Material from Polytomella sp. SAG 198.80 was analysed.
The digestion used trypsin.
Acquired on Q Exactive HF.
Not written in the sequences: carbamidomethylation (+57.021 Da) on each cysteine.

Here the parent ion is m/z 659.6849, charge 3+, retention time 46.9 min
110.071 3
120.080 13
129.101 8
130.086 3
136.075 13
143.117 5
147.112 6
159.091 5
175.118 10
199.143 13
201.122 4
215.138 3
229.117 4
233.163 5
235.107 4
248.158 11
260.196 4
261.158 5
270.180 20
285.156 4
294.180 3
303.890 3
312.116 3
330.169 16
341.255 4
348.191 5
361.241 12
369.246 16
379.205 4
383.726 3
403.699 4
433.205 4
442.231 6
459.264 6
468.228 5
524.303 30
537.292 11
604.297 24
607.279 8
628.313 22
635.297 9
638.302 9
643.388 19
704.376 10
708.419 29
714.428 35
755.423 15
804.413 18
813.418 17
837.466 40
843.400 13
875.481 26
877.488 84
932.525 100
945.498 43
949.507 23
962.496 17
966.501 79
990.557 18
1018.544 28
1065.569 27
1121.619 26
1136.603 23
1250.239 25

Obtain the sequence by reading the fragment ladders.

Neutral mass 1976.033 Da (precursor m/z 659.6849, 3+).

y ions: C-terminus first, starting mass water plus a proton (19.018):
y1 147.112: +128.094 = K
y2 248.158: +101.046 = T
y3 361.241: +113.083 = L/I
y4 524.303: +163.062 = Y
y6 708.419: +184.116 = a gap that may be A + L/I (this step gives no order)
y7 837.466: +129.047 = E
y8 966.501: +129.035 = E
y9 1065.569: +99.068 = V
y10 1136.603: +71.034 = A
Gap from the last y ion to MH+: 840.44 = a gap, left open

b series, read from the N-terminus, starting from a proton (1.007):
b2 199.143: +198.136 = maybe V + V
b3 270.180: +71.037 = A
b4 369.246: +99.066 = V

b 369.246 plus y 1136.603 differs from the neutral mass plus two protons by 472.20 = a gap, left open

The steps fix <gap 198.136>AV<gap 472.20>AVEE<gap 184.116>YLTK, where a mass stands for residues that they leave open. L = Leu or Ile.

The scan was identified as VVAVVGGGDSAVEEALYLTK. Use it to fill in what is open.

The gap of 198.136 is VV, calculated 198.137.
The gap of 472.20 is VGGGDS, calculated 472.192.
The gap of 184.116 is AL, calculated 184.121.
Peptide mass: 1976.047 Da (calculated).

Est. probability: 0.99
Interpreted peaks:
y8: 966.50
y7: 837.47
y4: 524.30
y6: 708.42
y9: 1065.57
y10: 1136.60
b3: 270.18
b4: 369.25
b2: 199.14
imm. Y: 136.08
y3: 361.24
y2: 248.16
y1-H2O: 129.10
y1: 147.11
internal ALY: 348.19
y1-NH3: 130.09